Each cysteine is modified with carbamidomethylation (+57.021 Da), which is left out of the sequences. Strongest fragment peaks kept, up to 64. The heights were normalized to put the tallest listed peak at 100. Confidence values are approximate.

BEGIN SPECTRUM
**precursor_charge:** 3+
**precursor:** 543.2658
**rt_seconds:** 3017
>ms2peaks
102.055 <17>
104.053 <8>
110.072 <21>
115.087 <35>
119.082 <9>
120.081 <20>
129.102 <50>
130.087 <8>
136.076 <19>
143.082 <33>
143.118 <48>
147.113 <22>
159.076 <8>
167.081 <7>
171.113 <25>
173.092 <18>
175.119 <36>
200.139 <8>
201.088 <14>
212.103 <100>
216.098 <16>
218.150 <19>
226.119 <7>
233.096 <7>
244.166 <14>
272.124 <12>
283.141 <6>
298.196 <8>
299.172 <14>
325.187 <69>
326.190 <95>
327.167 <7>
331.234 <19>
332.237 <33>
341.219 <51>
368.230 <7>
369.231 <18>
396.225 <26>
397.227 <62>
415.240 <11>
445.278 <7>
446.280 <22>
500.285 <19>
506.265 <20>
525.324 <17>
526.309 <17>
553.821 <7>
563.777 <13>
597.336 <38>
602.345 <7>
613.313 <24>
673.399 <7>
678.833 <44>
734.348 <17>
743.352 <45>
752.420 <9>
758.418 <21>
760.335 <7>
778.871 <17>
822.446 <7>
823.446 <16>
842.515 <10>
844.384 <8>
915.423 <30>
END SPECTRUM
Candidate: AAEMVDREEPPVER (confident, 99%)
Formula: C67H110N20O25S
Error: +5.2 ppm
Intensity explained: 27%
Backbone bonds with an ion: 9 of 13
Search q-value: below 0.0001
Observed mass: 1626.776 Da
Order not fixed by the main ion series: R7-E9, P11-E13
Peak assignments: {"imm E": 102.055, "imm M": 104.053, "a2": 115.087, "b2": 143.082, "y1": 175.119, "b3": 272.124, "y5^2+": 299.172, "y4": 500.285, "y8^2+": 506.265, "y9^2+": 563.777, "y5": 597.336, "y10^2+": 613.313, "y11^2+": 678.833, "y12-H2O^2+": 734.348, "y12^2+": 743.352, "y13^2+": 778.871}

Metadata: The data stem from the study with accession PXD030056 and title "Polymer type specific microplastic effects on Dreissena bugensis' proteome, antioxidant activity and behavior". The analysed material came from Dreissena rostriformis bugensis. Digestive gland lysed in urea/thiourea/CHAPS buffer, sonicated, reduced, alkylated and trypsin-digested in solution; nano-LC on PepMap C18 (50 cm) with 170 min gradient; Q Exactive HF-X data-dependent acquisition, top 15. Experimental condition: material: digestive gland. The peptides result from digestion with trypsin. For these measurements the instrument was Q Exactive HF-X.